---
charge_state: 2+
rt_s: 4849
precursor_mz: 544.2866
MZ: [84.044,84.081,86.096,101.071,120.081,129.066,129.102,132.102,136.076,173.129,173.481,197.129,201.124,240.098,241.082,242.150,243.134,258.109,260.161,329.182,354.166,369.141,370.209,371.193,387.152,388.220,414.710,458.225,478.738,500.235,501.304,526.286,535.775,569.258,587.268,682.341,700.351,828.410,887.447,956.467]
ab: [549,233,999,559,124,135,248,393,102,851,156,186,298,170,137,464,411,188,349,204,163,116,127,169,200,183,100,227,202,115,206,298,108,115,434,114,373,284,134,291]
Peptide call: EQESIIQQL, 50% / SIQEELQQL, 40%
Observed mass: 1086.559 Da
Identified fragments, taking the likeliest candidate: 84.044 -> E-H2O immonium; 86.096 -> L/I immonium; 101.071 -> Q immonium; 132.102 -> y1; 173.129 -> internal-SI-CO; 201.124 -> internal-SI; 240.098 -> b2-H2O; 241.082 -> b2-NH3; 242.150 -> y2-H2O; 243.134 -> y2-NH3; 258.109 -> b2; 260.161 -> y2; 369.141 -> b3-H2O; 370.209 -> y3-H2O; 371.193 -> y3-NH3; 387.152 -> b3; 388.220 -> y3; 458.225 -> internal-QESI; 501.304 -> y4; 535.775 -> parent-NH3++; 569.258 -> b5-H2O; 587.268 -> b5; 682.341 -> b6-H2O; 700.351 -> b6; 828.410 -> b7; 956.467 -> b8

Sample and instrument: Species sampled: Homo sapiens. The sample: run type: fraction series; strain: SK-N-MC expressing HLA-A*02:01; material: cells; health: Ewing sarcoma; treatment: interferon gamma; dose: 100 IU/mL; time: 24 h; extract: HLA class I peptides (bb7.2 immunoprecipitation); fraction: 4. Digestion: none; peptides measured without protease treatment. How were the spectra acquired? On Orbitrap Fusion, using HCD.